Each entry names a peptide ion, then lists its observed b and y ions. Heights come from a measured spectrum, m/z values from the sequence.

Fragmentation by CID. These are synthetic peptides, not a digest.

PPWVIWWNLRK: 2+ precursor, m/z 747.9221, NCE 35
303.214 / 3 <y2> | 381.192 / 12 <b3> | 416.298 / 3 <y3> | 480.261 / 27 <b4> | 508.295 / 5 <y7++> |
530.341 / 12 <y4> | 557.830 / 3 <y8++> | 593.345 / 26 <b5> | 650.869 / 29 <y9++> | 674.869 / 47 <b10++> |
699.396 / 100 <y10++> | 716.420 / 36 <y5> | 779.424 / 8 <b6> | 902.500 / 55 <y6> | 965.503 / 5 <b7> |
1015.584 / 47 <y7> | 1079.546 / 5 <b8> | 1114.652 / 20 <y8> | 1192.630 / 3 <b9> | 1300.731 / 11 <y9> |
1397.784 / 5 <y10>

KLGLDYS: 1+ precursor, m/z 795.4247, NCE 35
242.186 / 1 <b2> | 269.113 / 3 <y2> | 299.208 / 3 <b3> | 384.140 / 7 <y3> | 412.292 / 21 <b4> |
497.224 / 1 <y4> | 527.319 / 100 <b5> | 554.246 / 5 <y5> | 667.330 / 21 <y6> | 690.382 / 98 <b6>

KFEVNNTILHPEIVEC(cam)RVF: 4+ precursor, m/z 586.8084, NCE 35
166.086 / 1 <y1> | 265.155 / 1 <y2> | 291.147 / 2 <y4++> | 309.666 / 1 <b5++> | 355.668 / 10 <y5++> |
366.687 / 4 <b6++> | 399.552 / 1 <b10+++> | 405.213 / 12 <b3> | 417.211 / 33 <b7++> | 421.256 / 4 <y3> |
466.911 / 7 <y11+++> | 473.753 / 10 <b8++> | 474.917 / 4 <b12+++> | 504.282 / 13 <b4> | 512.612 / 1 <b13+++> |
526.266 / 3 <y8++> | 530.295 / 6 <b9++> | 538.289 / 21 <y13+++> | 545.635 / 15 <b14+++> | 574.792 / 14 <y9++> |
576.303 / 3 <y14+++> | 581.286 / 15 <y4> | 614.317 / 2 <y15+++> | 618.325 / 22 <b5> | 641.993 / 3 <b16+++> |
643.322 / 2 <y10++> | 690.354 / 5 <y17+++> | 694.026 / 5 <b17+++> | 699.864 / 100 <y11++> | 710.329 / 41 <y5> |
711.872 / 21 <b12++> | 727.049 / 74 <b18+++> | 732.367 / 6 <b6> | 739.377 / 2 <y18+++> | 756.406 / 64 <y12++> |
768.414 / 81 <b13++> | 806.929 / 13 <y13++> | 809.397 / 14 <y6> | 817.949 / 35 <b14++> | 833.415 / 7 <b7> |
863.951 / 5 <y14++> | 882.470 / 5 <b15++> | 922.482 / 2 <y7>

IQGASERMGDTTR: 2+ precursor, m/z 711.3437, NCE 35
242.150 / 3 <b2> | 276.167 / 2 <y2> | 299.171 / 2 <b3> | 377.214 / 55 <y3> | 418.706 / 8 <y7++> |
483.227 / 1 <y8++> | 492.241 / 1 <y4> | 526.743 / 3 <y9++> | 549.263 / 3 <y5> | 562.262 / 2 <y10++> |
586.283 / 2 <b6> | 590.772 / 5 <y11++> | 654.802 / 3 <y12++> | 680.303 / 13 <y6> | 742.384 / 4 <b7> |
836.404 / 4 <y7> | 873.425 / 2 <b8> | 930.446 / 2 <b9> | 1045.473 / 100 <b10> | 1146.521 / 4 <b11> |
1247.568 / 5 <b12>

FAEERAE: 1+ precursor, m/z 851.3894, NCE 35
348.155 / 8 <b3> | 375.199 / 50 <y3> | 477.198 / 12 <b4> | 504.241 / 100 <y4> | 633.284 / 12 <y5> |
704.321 / 14 <y6>

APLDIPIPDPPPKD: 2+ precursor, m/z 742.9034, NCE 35
359.193 / 3 <y3> | 397.208 / 4 <b4> | 439.735 / 2 <y8++> | 456.245 / 3 <y4> | 510.292 / 15 <b5> |
553.298 / 100 <y5> | 668.325 / 2 <y6> | 676.385 / 6 <b13++> | 707.385 / 2 <y13++> | 720.429 / 11 <b7> |
765.378 / 3 <y7> | 932.509 / 88 <b9> | 975.515 / 25 <y9> | 1088.599 / 2 <y10> | 1203.626 / 1 <y11>